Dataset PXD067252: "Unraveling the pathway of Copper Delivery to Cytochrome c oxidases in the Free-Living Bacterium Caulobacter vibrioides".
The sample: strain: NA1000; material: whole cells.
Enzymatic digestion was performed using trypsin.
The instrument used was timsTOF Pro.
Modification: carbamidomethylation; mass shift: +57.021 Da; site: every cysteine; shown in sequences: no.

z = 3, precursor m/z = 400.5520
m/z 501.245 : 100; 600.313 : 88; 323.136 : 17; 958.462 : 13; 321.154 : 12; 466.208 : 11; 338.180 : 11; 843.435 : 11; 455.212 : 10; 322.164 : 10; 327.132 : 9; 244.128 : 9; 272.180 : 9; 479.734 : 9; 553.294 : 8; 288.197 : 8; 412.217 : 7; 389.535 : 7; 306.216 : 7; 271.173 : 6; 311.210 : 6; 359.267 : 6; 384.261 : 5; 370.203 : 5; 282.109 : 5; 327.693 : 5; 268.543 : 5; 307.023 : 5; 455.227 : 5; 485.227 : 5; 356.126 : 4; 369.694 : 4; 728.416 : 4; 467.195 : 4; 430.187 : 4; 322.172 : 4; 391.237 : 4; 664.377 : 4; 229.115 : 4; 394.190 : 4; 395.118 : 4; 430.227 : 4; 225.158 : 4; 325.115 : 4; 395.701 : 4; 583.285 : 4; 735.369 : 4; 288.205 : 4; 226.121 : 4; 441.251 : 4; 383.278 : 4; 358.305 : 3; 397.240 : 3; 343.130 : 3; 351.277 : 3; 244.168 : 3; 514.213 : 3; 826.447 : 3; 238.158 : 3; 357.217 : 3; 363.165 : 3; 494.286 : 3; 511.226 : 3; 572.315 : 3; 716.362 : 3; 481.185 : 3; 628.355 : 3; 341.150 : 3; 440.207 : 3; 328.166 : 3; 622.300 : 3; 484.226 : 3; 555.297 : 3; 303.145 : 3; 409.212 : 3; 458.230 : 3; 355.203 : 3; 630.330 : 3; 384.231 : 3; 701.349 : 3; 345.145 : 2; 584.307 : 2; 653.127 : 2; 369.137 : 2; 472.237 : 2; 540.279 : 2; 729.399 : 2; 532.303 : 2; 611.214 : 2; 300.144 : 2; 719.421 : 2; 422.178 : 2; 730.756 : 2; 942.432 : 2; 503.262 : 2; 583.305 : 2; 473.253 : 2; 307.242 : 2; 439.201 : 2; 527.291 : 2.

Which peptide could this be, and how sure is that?
KLDDKVYYR
Reliability: 99%

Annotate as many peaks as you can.
* 501.245 = y3
* 600.313 = y4
* 958.462 = y7
* 321.154 = y2-NH3
* 338.180 = y2
* 843.435 = y6
* 455.212 = b4-NH3
* 327.132 = int(YY)
* 244.128 = int(DK)
* 479.734 = y7++
* 225.158 = b2-NH3
* 583.285 = y4-NH3
* 357.217 = b3
* 472.237 = b4
* 583.305 = b5-NH3